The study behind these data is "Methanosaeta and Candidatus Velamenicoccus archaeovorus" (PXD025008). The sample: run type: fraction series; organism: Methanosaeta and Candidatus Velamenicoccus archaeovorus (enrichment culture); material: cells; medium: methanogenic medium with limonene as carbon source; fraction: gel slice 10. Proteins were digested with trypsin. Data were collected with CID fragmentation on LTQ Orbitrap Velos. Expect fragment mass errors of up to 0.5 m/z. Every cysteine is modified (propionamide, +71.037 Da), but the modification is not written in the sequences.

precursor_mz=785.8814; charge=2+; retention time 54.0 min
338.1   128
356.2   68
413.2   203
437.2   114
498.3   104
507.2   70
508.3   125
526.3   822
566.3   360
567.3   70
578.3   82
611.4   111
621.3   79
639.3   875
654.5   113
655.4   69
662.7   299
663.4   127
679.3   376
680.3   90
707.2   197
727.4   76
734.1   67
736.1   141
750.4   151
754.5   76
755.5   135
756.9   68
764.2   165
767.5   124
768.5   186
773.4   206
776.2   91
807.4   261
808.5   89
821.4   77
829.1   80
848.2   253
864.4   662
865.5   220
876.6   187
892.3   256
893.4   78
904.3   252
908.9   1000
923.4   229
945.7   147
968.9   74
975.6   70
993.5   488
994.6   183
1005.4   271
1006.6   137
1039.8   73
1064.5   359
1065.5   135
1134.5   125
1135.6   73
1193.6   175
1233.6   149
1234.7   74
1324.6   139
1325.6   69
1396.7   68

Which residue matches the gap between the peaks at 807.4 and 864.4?
gap=57.0; residue=glycine (G); residue mass=57.0

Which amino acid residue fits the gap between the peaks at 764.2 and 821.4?
Between the peaks lies a gap of 57.2, matching glycine (G), for which the residue mass is 57.0.

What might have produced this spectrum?
FVMEAEGGAIEVYR
Match confidence: 99%

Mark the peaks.
338.1 y2
437.2 y3
507.2 b4
566.3 y4
567.3 y4 isotope
578.3 b5
662.7 y12^2+
679.3 y5
680.3 y5 isotope
707.2 b6
750.4 y6
764.2 b7
807.4 y7
808.5 y7 isotope
821.4 b8
864.4 y8
865.5 y8 isotope
892.3 b9
893.4 b9 isotope
993.5 y9
994.6 y9 isotope
1005.4 b10
1006.6 b10 isotope
1064.5 y10
1065.5 y10 isotope
1134.5 b11
1135.6 b11 isotope
1193.6 y11
1233.6 b12
1234.7 b12 isotope
1324.6 y12
1325.6 y12 isotope
1396.7 b13

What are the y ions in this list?
y2, y3, y4, y5, y6, y7, y8, y9, y10, y11 and y12.

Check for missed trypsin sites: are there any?
Missed sites: 0.